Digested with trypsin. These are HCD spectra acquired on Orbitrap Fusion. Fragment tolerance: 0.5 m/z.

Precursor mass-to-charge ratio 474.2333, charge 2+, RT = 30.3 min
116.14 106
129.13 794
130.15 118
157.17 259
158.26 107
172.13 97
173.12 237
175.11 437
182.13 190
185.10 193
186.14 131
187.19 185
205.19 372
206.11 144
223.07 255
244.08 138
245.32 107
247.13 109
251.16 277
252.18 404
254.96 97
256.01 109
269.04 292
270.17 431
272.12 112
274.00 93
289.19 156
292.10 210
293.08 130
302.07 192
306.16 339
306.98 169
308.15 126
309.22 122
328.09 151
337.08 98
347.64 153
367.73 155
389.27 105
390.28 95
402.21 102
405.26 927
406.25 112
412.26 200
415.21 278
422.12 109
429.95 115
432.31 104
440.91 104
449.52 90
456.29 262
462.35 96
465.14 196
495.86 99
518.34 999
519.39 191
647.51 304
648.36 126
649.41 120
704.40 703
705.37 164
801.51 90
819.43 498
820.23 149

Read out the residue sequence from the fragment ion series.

Precursor (2+) at m/z 474.2333: neutral mass 946.452 Da.

Start at 19.018 (water plus a proton) and follow the y series from the C-terminus:
y1 175.11: +156.09 = R
y2 306.16: +131.05 = M
y3 405.26: +99.10 = V
y4 518.34: +113.08 = L/I
y5 647.51: +129.17 = E
y6 704.40: +56.89 = G
y7 819.43: +115.03 = D
Difference between MH+ and the last y ion: 128.03 = a gap, perhaps K/Q, or A + G

Here is the b series, read from the N-terminus and starting from a proton (1.007):
b(n) 129.13: +128.12 = a gap, perhaps K/Q, or A + G
b(n) 244.08: +114.95 = D

These steps get as far as [128.12]DGELVMR, leaving the gaps open. L is written for L/I.

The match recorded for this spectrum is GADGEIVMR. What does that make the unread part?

Gap 128.12 -> GA (128.059)
Whole peptide: calculated 946.454 Da, measured 946.452.

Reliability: very high
Assigned peaks: 518.34 -> y4+, 405.26 -> y3+, 129.13 -> b2+, 704.40 -> y6+, 819.43 -> y7+, 175.11 -> y1+, 306.16 -> y2+, 647.51 -> y5+, 157.17 -> y1-H2O+, 412.26 -> b5-H2O+, 519.39 -> y4+ 13C, 705.37 -> y6+ 13C, 289.19 -> y2-NH3+, 820.23 -> y7+ 13C, 244.08 -> b3+, 648.36 -> y5+ 13C, 406.25 -> y3+ 13C